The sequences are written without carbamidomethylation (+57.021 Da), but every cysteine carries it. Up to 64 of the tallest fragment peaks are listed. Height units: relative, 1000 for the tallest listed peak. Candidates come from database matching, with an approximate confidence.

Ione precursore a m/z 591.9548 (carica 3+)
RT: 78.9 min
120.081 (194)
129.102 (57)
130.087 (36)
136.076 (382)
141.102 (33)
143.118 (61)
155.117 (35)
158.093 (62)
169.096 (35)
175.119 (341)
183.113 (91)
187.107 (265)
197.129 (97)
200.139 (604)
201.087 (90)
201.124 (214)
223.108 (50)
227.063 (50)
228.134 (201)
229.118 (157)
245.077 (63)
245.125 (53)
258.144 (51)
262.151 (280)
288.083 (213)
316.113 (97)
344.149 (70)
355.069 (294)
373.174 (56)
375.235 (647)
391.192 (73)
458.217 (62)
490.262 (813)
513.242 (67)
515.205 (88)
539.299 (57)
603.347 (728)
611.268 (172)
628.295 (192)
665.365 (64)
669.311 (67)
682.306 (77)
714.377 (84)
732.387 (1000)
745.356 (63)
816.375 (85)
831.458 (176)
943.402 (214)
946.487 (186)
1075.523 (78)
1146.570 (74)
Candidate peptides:
  NIGDDIAEDVEIDLSR, probability 0.99
Modifications: none; Chemical formula: C73H120N20O31; Monoisotopic mass: 1772.8428 Da; Mass error: -0.2 ppm; Matched intensity: 77%; Backbone bonds with an ion: 13 of 15; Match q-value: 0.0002; Neutral mass: 1772.843 Da; Order not fixed by the main ion series: N1-I2
Fragment matches:
158.093 y(1)-NH3
175.119 y(1)
183.113 internal LS-H2O
200.139 a(2)
201.087 internal AE
201.124 internal LS
227.063 internal ED-H2O
228.134 b(2)
229.118 internal DI
245.077 internal ED
245.125 y(2)-NH3
262.151 y(2)
288.083 internal GDD
316.113 internal AED
344.149 internal DDI
375.235 y(3)
490.262 y(4)
515.205 b(5)
603.347 y(5)
611.268 b(6)-NH3
628.295 b(6)
682.306 b(7)-NH3
714.377 y(6)-H2O
732.387 y(6)
745.356 y(13)++
831.458 y(7)
943.402 b(9)
946.487 y(8)
1075.523 y(9)
1146.570 y(10)

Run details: Origin (species): Mycobacterium tuberculosis TBR27. Conditions of this sample: material: inner membrane domain fraction; medium: Middlebrook 7H9 with OADC. Cleavage enzyme: trypsin. Data acquired on Q Exactive.